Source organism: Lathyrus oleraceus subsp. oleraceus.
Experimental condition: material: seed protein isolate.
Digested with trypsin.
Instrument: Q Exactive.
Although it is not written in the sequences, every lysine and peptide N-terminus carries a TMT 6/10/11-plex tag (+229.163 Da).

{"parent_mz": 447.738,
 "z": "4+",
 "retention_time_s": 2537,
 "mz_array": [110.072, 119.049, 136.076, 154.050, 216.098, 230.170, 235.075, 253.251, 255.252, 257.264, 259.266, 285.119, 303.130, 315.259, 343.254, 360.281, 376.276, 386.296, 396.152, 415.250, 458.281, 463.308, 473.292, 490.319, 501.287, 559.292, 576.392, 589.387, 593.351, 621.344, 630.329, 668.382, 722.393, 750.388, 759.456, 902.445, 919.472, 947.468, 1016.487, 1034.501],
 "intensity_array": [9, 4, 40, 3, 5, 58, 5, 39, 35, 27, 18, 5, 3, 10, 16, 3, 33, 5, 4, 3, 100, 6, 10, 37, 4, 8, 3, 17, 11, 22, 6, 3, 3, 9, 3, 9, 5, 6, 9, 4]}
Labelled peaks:
376.28	y1+ +K
490.32	y2+ +N
589.39	y3+ +V
343.25	b1+ +I
458.28	b2+ +D
621.34	b3+ +Y
750.39	b4+ +E
473.29	y2-NH3+
759.46	y5-CH4SO+
947.47	b6-H2O+
1034.50	b7-H2O+
315.26	a1+
593.35	a3+
722.39	a4+
216.10	int. TN
235.08	int. SM(ox)
285.12	int. TNS-H2O
303.13	int. TNS
136.08	Y immonium
230.17	tag ion
Best hit: IDYETNSM(ox)VNK (prob. 99%)
Matched intensity: 66%
Cleavages seen: 7 of 10
From protein: Albumin-2 (P08688)
Protein positions: 144-154
Taxon: Pisum sativum
Observed mass: 1786.923 Da